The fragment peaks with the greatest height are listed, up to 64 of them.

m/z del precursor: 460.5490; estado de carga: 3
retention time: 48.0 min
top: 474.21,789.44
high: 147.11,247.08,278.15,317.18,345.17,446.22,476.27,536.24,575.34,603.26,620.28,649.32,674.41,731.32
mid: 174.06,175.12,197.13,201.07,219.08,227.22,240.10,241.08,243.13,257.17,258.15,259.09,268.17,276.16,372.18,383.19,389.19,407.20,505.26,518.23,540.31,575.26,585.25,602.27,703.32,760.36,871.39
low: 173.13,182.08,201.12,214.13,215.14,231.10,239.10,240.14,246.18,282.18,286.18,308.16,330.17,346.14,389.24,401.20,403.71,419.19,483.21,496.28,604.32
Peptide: RGMEQ[Deamidated]QLEEMK
Confidence: high
Mods: deamidation on Q5
Chemical formula: C55H94N16O21S2
Calculated mass: 1378.6221 Da
Precursor error: +2.2 ppm
Bonds covered: 9 of 10
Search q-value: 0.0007
From protein: Myosin-9a isoform X1 (myh9a, A0A8M2BD16)
Observed mass: 1378.625 Da
Stretches of unproven order: R1-G2
Fragment matches: 147.11 [y1 +K]; 278.15 [y2 +M]; 407.20 [y3 +E]; 536.24 [y4 +E]; 649.32 [y5 +L]; 214.13 [b2 +RG]; 345.17 [b3 +M]; 474.21 [b4 +E]; 603.26 [b5 +Q[Deamidated]]; 731.32 [b6 +Q]; 389.19 [y3-H2O]; 518.23 [y4-H2O]; 760.36 [y6-NH3]; 585.25 [b5-H2O]; 317.18 [a3]; 446.22 [a4]; 575.26 [a5]; 703.32 [a6]; 215.14 [int(LE-CO)]; 231.10 [int(EQ[Deamidated]-CO)]; 241.08 [int(EQ[Deamidated]-H2O)]; 243.13 [int(LE)]; 259.09 [int(EQ[Deamidated])]; 372.18 [int(LEE)]

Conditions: The analysed material came from Danio rerio. The protease used was trypsin. MS/MS fragmentation: HCD.